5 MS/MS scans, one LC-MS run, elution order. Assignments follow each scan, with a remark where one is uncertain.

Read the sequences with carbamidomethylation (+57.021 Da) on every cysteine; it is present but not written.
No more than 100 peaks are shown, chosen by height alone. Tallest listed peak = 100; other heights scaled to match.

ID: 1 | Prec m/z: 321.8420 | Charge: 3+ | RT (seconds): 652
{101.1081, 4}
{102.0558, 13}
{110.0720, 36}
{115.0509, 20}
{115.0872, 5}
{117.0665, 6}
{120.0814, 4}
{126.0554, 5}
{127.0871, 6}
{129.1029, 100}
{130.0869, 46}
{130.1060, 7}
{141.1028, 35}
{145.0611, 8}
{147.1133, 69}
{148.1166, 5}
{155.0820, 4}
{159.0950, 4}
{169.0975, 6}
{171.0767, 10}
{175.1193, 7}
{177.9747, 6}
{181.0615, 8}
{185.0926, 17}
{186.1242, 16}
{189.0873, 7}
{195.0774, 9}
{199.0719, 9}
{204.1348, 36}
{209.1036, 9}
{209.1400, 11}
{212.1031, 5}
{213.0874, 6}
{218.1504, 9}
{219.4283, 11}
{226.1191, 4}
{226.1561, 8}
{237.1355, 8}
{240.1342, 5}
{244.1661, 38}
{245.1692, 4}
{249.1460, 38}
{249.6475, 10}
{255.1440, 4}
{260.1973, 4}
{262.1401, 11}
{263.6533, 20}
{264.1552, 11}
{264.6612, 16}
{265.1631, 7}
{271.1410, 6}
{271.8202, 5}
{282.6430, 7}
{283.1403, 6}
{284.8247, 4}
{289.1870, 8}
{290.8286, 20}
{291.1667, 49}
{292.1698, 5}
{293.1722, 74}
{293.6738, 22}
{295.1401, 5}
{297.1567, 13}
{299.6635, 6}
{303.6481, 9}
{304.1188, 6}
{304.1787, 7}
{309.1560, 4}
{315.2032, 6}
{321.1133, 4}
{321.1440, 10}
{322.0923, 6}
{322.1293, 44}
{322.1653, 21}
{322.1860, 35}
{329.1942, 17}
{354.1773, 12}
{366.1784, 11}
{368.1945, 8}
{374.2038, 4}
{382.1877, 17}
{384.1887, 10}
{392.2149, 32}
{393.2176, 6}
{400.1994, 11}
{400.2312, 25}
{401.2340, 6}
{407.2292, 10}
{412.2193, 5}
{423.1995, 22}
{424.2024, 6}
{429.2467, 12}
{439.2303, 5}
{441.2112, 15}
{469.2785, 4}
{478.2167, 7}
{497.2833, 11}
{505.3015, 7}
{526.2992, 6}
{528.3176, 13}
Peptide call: ESK[+114.0429]LTSGK [good]
Formula: C39H70N12O16 | Backbone bonds with an ion: 5 of 7 | Taxon: Homo sapiens | Order not fixed by the main ion series: E1-K3
Matched peaks: 129.1029: y1-H2O+ | 147.1133: y1+ | 291.1667: y3+ | 130.0869: y1-NH3+ | 204.1348: y2+ | 392.2149: y4+ | 186.1242: y2-H2O+ | 441.2112: b3-H2O+ | 102.0558: a1+ | 400.1994: b7-H2O++ | 199.0719: b2-H2O+ | 505.3015: y5+ | 130.1060: y1-H2O+ iso1 | 189.0873: a2+ | 393.2176: y4+ iso1 | 292.1698: y3+ iso1 | 148.1166: y1+ iso1 | 101.1081: K immonium | 374.2038: y4-H2O+

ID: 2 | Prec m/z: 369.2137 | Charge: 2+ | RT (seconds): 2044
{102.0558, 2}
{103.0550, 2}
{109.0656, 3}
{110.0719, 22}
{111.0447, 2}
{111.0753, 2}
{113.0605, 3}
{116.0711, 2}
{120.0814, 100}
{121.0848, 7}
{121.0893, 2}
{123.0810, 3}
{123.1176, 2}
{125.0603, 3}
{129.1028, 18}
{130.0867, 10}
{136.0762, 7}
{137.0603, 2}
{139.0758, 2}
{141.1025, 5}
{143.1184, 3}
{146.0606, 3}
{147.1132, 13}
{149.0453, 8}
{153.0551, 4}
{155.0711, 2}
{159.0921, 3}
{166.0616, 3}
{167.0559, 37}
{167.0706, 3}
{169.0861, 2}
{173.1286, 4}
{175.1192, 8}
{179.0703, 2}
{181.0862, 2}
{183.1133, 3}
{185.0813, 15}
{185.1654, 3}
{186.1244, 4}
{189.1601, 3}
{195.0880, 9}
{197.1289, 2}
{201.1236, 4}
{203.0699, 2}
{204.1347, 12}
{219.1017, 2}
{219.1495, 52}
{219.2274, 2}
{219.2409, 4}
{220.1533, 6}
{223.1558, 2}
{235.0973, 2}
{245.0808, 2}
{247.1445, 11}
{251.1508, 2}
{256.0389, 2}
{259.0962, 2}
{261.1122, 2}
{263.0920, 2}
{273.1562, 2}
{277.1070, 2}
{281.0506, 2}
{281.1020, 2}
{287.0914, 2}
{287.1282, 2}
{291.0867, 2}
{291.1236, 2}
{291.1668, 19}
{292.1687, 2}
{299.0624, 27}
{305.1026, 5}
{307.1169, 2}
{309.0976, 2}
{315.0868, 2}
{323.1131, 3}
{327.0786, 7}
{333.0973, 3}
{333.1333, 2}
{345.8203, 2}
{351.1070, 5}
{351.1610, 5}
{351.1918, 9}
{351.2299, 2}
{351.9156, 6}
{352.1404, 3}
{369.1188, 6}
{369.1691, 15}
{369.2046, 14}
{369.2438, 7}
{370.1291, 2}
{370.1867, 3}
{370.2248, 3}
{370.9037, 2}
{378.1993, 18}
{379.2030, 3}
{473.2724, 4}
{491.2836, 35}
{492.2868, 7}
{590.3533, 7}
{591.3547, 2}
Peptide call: FVLSSGK [good]
Formula: C34H56N8O10 | Backbone bonds with an ion: 6 of 6 | Taxon: Homo sapiens | Order not fixed by the main ion series: none
Matched peaks: 120.0814: F immonium | 219.1495: a2+ | 491.2836: y5+ | 291.1668: y3+ | 129.1028: y1-H2O+ | 378.1993: y4+ | 147.1132: y1+ | 204.1347: y2+ | 247.1445: b2+ | 130.0867: y1-NH3+ | 590.3533: y6+ | 121.0848: F immonium iso1 | 492.2868: y5+ iso1 | 220.1533: a2+ iso1 | 201.1236: internal LS | 186.1244: y2-H2O+ | 173.1286: internal LS-CO | 473.2724: y5-H2O+ | 379.2030: y4+ iso1 | 183.1133: internal LS-H2O | 273.1562: y3-H2O+ | 292.1687: y3+ iso1 | 591.3547: y6+ iso1

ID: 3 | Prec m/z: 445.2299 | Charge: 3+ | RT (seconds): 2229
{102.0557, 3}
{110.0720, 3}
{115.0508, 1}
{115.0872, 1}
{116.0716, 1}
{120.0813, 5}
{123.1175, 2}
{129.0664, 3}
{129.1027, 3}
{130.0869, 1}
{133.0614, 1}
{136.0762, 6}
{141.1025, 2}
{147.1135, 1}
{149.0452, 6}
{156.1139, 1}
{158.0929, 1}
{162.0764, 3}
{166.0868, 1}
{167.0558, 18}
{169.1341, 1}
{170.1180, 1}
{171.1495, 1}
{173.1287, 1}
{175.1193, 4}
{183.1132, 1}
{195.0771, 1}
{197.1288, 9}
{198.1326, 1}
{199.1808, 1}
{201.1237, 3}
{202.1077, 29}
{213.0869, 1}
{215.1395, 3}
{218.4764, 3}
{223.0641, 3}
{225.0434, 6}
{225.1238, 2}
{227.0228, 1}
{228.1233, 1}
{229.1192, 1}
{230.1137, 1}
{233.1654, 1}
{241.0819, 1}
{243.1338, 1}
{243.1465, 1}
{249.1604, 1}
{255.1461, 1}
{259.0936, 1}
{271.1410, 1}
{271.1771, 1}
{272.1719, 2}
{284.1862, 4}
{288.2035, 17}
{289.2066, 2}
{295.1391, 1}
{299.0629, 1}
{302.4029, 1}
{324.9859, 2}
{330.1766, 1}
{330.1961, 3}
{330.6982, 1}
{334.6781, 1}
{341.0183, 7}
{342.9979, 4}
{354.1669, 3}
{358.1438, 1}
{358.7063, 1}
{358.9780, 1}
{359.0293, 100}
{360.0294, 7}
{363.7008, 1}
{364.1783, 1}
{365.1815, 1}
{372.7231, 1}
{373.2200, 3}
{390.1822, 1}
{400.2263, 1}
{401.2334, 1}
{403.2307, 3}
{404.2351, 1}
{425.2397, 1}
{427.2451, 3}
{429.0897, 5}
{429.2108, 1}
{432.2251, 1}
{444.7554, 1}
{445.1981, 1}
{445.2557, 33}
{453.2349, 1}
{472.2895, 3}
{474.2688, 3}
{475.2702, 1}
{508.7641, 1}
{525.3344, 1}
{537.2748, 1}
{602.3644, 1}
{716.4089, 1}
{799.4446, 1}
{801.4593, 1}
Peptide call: EIEVM[+15.9949]K[+114.0429]ADIR [good]
Formula: C55H96N16O20S | Backbone bonds with an ion: 7 of 9 | Taxon: Homo sapiens | Order not fixed by the main ion series: E1-I2, E3-V4
Matched peaks: 288.2035: y2+ | 175.1193: y1+ | 403.2307: y3+ | 474.2688: y4+ | 102.0557: a1+ | 215.1395: a2+ | 354.1669: b3-H2O+ | 225.1238: b2-H2O+ | 289.2066: y2+ iso1 | 716.4089: y5+ | 453.2349: b4-H2O+ | 432.2251: y6++ | 537.2748: y8-H2O++ | 400.2263: y6-CH4SO++ | 475.2702: y4+ iso1 | 271.1771: y2-NH3+ | 358.7063: y5++ | 243.1338: b2+ | 799.4446: y6-CH4SO+ | 404.2351: y3+ iso1 | 158.0929: y1-NH3+

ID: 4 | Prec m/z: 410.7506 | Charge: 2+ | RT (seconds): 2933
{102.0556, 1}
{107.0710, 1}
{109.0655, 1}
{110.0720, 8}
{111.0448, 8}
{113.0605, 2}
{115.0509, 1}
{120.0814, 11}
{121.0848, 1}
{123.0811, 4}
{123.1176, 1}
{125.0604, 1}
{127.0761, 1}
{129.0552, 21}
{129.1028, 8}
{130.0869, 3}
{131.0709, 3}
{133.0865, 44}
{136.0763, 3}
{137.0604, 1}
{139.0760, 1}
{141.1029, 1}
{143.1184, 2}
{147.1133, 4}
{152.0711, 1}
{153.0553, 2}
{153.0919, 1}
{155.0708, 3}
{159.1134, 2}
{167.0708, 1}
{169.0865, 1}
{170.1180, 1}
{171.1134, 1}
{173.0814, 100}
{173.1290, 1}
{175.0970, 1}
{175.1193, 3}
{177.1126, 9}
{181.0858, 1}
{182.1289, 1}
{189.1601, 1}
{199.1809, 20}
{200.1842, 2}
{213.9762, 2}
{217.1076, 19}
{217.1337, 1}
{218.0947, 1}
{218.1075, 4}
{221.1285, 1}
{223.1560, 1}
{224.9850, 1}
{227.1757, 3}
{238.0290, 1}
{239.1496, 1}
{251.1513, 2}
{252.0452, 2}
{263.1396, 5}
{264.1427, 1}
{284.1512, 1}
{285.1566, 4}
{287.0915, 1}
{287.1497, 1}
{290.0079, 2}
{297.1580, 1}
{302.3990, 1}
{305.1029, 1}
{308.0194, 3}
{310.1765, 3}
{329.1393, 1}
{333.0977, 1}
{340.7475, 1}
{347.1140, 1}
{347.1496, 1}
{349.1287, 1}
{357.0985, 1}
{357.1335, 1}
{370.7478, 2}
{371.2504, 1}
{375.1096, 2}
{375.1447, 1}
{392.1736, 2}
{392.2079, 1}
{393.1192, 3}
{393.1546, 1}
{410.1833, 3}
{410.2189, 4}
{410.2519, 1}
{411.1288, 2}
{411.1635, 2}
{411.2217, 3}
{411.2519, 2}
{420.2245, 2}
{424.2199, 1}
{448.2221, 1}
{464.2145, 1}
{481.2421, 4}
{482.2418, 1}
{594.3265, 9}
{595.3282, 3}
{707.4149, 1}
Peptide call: LILGNYK [good]
Formula: C39H65N9O10 | Backbone bonds with an ion: 6 of 6 | Taxon: Homo sapiens | Order not fixed by the main ion series: none
Matched peaks: 199.1809: a2+ | 594.3265: y5+ | 129.1028: y1-H2O+ | 147.1133: y1+ | 481.2421: y4+ | 227.1757: b2+ | 595.3282: y5+ iso1 | 130.0869: y1-NH3+ | 136.0763: Y immonium | 310.1765: y2+ | 200.1842: a2+ iso1 | 707.4149: y6+ | 424.2199: y3+ | 482.2418: y4+ iso1 | 464.2145: y4-NH3+

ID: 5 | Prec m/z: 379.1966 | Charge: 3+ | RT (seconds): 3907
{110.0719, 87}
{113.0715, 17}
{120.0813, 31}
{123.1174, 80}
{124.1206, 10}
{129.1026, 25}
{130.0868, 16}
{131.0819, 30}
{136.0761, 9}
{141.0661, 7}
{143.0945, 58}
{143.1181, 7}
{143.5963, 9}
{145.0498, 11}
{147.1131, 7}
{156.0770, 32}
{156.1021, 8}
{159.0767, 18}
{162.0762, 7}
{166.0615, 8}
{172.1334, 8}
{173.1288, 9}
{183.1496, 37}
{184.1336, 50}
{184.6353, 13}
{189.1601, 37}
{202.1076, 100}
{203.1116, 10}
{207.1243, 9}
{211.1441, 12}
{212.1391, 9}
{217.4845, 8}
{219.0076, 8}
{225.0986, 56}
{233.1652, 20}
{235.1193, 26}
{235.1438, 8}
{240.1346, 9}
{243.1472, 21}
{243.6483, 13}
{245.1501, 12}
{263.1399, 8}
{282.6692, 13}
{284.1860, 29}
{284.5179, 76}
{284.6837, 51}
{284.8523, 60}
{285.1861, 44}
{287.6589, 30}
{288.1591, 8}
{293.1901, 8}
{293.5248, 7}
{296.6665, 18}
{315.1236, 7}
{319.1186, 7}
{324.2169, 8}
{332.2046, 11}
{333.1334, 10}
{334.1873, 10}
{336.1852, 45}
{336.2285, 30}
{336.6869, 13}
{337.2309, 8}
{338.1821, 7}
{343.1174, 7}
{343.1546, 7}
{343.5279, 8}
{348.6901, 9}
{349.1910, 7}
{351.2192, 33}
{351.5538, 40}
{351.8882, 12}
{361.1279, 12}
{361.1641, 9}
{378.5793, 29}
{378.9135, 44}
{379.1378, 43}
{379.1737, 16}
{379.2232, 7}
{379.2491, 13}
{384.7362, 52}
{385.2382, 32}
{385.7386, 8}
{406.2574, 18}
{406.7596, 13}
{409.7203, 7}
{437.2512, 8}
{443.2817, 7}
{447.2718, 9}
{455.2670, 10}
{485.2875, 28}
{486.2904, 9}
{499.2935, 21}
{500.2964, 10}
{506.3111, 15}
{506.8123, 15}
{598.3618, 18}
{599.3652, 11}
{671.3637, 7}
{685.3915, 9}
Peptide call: none found

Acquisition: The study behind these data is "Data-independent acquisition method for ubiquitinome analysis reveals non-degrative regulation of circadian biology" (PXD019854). Sampled organism(s): Homo sapiens. Sample conditions: strain: U2OS; material: cells; treatment: MG132 (proteasome inhibitor); dose: 10 µM; time: 4 h; medium: DMEM with 10% fetal bovine serum; extract: diGly (K-ε-GG) antibody enrichment; fraction: pool P2. Protein digestion was performed with trypsin. Instrument used: Q Exactive. Fragmentation used: HCD.